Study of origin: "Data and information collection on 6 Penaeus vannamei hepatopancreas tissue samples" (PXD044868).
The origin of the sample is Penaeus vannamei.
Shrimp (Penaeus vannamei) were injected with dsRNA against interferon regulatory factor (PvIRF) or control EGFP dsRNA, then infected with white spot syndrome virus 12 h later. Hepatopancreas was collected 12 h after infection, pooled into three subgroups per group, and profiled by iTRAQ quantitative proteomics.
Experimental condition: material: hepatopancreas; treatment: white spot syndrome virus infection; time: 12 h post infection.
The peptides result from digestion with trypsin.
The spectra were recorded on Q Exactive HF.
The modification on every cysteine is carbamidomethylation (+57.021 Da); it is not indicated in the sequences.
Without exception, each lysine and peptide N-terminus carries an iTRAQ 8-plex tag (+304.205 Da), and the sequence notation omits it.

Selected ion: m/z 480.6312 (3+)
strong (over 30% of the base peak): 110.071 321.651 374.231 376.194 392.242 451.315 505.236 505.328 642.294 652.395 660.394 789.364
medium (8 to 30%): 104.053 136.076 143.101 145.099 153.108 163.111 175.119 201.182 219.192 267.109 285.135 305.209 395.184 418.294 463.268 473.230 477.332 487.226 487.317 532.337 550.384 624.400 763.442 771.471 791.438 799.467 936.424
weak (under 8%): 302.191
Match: INAGMVVK (prob. 0.99)
Mods: only the fixed ones | Monoisotopic mass: 1438.8791 Da | Error: -5.1 ppm | From protein: Putative kelch domain-containing protein 4 (C7M84_008691, A0A423T8W9) | Residues: 350-357
Fragment annotation: {"104.05": "immonium M", "305.21": "tag ion", "418.29": "b1", "451.32": "y1", "532.34": "b2", "550.38": "y2", "660.39": "b4", "763.44": "a5", "791.44": "b5"}
Probably mixed in: SLFFHENSR, charge 3, m/z 480.92; its peaks: y1 175.12, y3 376.19, y4 505.24, b2 505.33, y5 642.29, b3 652.40, y6 789.36, b4 799.47, y7 936.42